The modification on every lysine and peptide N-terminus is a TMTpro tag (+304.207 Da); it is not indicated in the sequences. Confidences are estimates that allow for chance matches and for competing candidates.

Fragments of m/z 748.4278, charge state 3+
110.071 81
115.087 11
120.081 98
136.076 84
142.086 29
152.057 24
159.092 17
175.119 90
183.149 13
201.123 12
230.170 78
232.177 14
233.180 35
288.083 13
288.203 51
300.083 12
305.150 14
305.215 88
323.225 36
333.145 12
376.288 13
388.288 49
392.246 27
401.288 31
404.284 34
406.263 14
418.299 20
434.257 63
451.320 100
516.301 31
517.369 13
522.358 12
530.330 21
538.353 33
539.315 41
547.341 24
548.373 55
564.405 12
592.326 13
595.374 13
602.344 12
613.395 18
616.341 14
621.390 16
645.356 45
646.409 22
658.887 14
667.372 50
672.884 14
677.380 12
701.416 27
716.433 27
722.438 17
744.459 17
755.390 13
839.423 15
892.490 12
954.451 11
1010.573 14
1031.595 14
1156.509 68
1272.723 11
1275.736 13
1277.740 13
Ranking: {"VIRGWDEALLTM[Oxidation]SK": "99%"}
Chemical formula: C88[13C]14H169N21[15N]4O28S
Precursor error: -1.1 ppm
Share of listed intensity explained: 24%
Bond coverage: 7 of 13
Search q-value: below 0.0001
Protein: Peptidyl-prolyl cis-trans isomerase FKBP3 (FKBP3, Q00688)
Location: 171-184
Interpreted peaks: y1 (451.320); y2 (538.353); b1 (404.284); b2 (517.369); b6 (1031.595); b6++ (516.301); b8++ (616.341); b9++ (672.884); y3-CH4SO (621.390); y3-H2O (667.372); y4-CH4SO (722.438); a1 (376.288); imm. W (159.092); tag ion (305.215)

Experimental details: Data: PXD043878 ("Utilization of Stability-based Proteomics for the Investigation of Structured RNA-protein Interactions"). Derived from Homo sapiens. Sample conditions: strain: LNCaP; material: nuclear lysate. Proteolysis was carried out with trypsin. Precursors were fragmented using HCD; instrument: Orbitrap Exploris 480.